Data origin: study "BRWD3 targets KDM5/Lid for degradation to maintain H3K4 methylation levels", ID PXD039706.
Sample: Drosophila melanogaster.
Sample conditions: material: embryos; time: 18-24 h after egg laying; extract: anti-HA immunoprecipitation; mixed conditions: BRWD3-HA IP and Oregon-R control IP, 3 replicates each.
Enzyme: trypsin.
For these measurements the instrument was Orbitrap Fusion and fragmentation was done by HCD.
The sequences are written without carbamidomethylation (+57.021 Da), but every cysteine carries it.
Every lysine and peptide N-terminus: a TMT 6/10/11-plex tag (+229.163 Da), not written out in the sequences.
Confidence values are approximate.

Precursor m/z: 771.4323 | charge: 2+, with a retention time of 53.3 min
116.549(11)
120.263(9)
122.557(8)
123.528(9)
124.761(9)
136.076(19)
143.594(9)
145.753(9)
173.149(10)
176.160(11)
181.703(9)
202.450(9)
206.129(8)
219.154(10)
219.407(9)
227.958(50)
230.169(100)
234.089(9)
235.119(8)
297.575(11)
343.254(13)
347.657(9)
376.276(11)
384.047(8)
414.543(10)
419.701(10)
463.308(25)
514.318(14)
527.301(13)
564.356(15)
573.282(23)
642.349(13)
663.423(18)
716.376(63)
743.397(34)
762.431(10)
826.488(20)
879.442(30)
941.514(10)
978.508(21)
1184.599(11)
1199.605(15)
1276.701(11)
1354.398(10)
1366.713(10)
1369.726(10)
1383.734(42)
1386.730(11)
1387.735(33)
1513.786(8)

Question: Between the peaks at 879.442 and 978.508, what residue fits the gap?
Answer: Between the peaks lies a gap of 99.066, matching valine (V), for which the residue mass is 99.068.

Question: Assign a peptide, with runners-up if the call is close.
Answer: LGNSDYVTSK - 99%

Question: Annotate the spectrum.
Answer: 136.08 (imm Y) | 230.17 (intact tag) | 343.25 (b1) | 376.28 (y1) | 463.31 (y2) | 514.32 (b3) | 564.36 (y3) | 663.42 (y4) | 716.38 (b5) | 762.43 (parent-H2O++) | 826.49 (y5) | 879.44 (b6) | 941.51 (y6) | 978.51 (b7) | 1199.61 (y9)

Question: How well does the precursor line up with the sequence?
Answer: Referenced to the computed m/z of 771.4324, the error is -0.1 ppm.

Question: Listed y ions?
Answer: y1, y2, y3, y4, y5, y6 and y9.

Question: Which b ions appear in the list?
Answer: b1, b3, b5, b6 and b7.